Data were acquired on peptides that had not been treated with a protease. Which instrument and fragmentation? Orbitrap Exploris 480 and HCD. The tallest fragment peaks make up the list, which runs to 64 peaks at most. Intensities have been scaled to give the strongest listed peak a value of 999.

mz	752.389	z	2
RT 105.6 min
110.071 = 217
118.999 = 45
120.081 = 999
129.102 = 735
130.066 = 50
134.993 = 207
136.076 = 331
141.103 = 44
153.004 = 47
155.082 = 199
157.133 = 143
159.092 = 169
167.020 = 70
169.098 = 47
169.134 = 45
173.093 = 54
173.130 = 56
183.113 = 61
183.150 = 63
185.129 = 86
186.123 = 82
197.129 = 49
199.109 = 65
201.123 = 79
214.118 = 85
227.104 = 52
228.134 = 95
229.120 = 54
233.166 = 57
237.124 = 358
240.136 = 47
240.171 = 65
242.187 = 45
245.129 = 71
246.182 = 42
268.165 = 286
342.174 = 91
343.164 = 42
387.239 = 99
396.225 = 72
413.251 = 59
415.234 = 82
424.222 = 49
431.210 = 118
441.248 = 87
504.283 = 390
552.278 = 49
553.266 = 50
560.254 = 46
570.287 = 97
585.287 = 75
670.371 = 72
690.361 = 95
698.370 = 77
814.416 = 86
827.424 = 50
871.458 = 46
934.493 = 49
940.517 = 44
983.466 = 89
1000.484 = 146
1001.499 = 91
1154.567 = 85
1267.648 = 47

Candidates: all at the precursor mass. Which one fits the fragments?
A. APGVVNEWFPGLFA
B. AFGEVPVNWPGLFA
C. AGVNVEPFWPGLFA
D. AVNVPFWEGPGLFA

C, i.e. AGVNVEPFWPGLFA. Looking at matched b and y ions, we get 6 for A, 7 for B, 12 for C and 6 for D.

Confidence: 0.99
Fragment matches: 120.081 [immonium F], 159.092 [immonium W], 228.134 [b3], 237.124 [y2], 268.165 [internal-PGL], 342.174 [b4], 343.164 [internal-NVE], 413.251 [a5], 415.234 [internal-PGLF], 424.222 [b5-17], 431.210 [internal-PFW], 441.248 [b5], 504.283 [y5], 552.278 [b6-18], 553.266 [b6-17], 560.254 [internal-EPFW], 570.287 [b6], 690.361 [y6], 698.370 [internal-PFWPGL], 814.416 [b8], 934.493 [y8], 983.466 [b9-17], 1000.484 [b9], 1154.567 [b11], 1267.648 [b12]